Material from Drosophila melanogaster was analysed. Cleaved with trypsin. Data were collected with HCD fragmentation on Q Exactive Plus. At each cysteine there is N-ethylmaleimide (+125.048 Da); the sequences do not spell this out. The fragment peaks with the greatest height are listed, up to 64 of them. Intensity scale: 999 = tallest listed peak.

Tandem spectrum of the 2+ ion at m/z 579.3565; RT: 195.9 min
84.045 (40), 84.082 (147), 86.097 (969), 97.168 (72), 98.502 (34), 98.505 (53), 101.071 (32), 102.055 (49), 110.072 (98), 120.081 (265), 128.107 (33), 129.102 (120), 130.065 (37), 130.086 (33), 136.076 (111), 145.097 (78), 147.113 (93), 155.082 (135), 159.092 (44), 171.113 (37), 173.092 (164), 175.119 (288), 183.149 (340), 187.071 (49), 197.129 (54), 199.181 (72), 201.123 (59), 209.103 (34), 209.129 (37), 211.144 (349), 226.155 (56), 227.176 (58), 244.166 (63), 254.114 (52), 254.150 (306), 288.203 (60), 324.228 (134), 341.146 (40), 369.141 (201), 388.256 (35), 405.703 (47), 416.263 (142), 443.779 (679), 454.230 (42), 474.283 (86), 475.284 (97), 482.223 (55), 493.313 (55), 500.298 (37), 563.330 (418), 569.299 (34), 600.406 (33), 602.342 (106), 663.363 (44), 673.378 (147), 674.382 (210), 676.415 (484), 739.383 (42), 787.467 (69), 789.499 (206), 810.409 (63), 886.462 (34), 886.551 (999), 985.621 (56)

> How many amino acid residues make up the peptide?
Its length is 11 residues.

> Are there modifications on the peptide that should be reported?
No reportable modification.

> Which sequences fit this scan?
1. ATVPLLFGLAR: 99%

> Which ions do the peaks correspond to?
86.10: immonium L/I
120.08: immonium F
145.10: a2
155.08: b2-H2O
171.11: GL internal
173.09: b2
175.12: y1
183.15: PL-CO internal
197.13: VP internal
199.18: LL-CO internal
201.12: TV internal
211.14: PL internal
227.18: LL internal
244.17: a3
254.15: b3-H2O
324.23: PLL internal
416.26: y4
443.78: y8++
493.31: y9++
563.33: y5
676.42: y6
789.50: y7
886.55: y8
985.62: y9

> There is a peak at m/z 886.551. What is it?
Assignment for m/z 886.551: y8, i.e. the last 8 residues (PLLFGLAR), charge 1+.

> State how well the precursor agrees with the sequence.
Compared with the calculated m/z (579.3557), the error amounts to +1.4 ppm.

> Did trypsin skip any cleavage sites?
Count: 0.